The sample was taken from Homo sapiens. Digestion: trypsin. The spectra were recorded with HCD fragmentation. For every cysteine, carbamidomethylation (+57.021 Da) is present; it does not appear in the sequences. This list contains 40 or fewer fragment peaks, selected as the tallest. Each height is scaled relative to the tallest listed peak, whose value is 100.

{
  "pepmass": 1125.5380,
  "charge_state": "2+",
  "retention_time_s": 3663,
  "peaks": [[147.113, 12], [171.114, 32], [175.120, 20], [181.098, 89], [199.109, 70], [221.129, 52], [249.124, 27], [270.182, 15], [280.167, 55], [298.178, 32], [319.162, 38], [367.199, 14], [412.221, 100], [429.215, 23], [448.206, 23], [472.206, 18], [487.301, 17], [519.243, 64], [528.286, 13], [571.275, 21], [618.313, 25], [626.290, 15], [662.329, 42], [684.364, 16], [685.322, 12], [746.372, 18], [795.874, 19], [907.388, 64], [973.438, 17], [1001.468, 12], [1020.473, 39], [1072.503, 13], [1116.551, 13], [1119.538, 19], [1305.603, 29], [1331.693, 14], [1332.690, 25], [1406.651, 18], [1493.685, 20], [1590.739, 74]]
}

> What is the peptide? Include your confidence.
TFPTVNPSTGEVICQ[Deamidated]VAEGDK, high, 99%

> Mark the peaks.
{"147.113": "y1+ +K", "319.162": "y3+ +GD", "448.206": "y4+ +E", "519.243": "y5+ +A", "618.313": "y6+ +V", "907.388": "y8+ +CQ[Deamidated]", "1020.473": "y9+ +I", "1119.538": "y10+ +V", "1305.603": "y12+ +GE", "1406.651": "y13+ +T", "1493.685": "y14+ +S", "1590.739": "y15+ +P", "795.874": "y15++", "249.124": "b2+ +TF", "429.215": "b4-H2O+", "528.286": "b5-H2O+", "221.129": "a2+", "171.114": "int. VA", "181.098": "int. PT-H2O", "199.109": "int. PT", "280.167": "int. PTV-H2O", "298.178": "int. PTV", "412.221": "int. PTVN", "472.206": "int. PSTGE", "571.275": "int. PSTGEV"}

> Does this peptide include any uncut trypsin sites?
No site was missed.

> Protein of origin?
Aldehyde dehydrogenase, mitochondrial (ALDH2, P05091), residues 53 to 73.

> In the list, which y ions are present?
y1, y3, y4, y5, y6, y8, y9, y10, y12, y13, y14 and y15.

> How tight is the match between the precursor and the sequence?
The calculated value is m/z 1125.5334, and the resulting error is +4.1 ppm.